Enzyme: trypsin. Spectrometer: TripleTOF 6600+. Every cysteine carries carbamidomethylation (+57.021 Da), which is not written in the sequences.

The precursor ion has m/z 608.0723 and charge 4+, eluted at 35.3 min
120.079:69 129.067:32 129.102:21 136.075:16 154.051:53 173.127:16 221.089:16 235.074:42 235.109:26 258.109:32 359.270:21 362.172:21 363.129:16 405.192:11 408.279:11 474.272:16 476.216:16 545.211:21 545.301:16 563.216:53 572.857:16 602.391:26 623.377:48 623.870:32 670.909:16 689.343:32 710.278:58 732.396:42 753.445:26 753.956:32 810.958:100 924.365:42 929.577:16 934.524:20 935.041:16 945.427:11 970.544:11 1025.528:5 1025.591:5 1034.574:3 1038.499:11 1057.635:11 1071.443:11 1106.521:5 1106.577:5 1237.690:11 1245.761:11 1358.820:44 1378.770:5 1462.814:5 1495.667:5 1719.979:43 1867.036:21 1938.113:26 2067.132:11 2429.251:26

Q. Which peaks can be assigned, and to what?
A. [(359.270, "y3"), (602.391, "y5"), (929.577, "y8"), (572.857, "y10++"), (1245.761, "y11"), (623.377, "y11++"), (1358.820, "y12"), (753.445, "y13++"), (810.958, "y14++"), (1719.979, "y15"), (1867.036, "y16"), (1938.113, "y17"), (2067.132, "y18"), (732.396, "y20+++"), (235.074, "b2"), (363.129, "b4"), (563.216, "b6"), (710.278, "b7"), (924.365, "b9"), (1071.443, "b10"), (129.102, "y1-H2O"), (670.909, "y12-H2O++"), (545.211, "b6-H2O"), (2429.251, "parent"), (129.067, "internal GA"), (258.109, "internal GAE"), (362.172, "internal FVD"), (120.079, "imm(F)")]

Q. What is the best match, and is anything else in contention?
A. SM[+15.9949]GAEAFVDFLTSKDLVKDVIK (0.99)

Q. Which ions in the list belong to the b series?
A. b2, b4, b6, b7, b9 and b10.

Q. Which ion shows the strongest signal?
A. The m/z 810.958 peak is y14++, meaning the last 14 residues (DFLTSKDLVKDVIK), charge 2+.

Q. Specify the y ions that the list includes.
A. y3, y5, y8, y10, y11, y12, y13, y14, y15, y16, y17, y18 and y20.

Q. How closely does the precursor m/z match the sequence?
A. Calculated m/z: 608.0713; error: +1.7 ppm.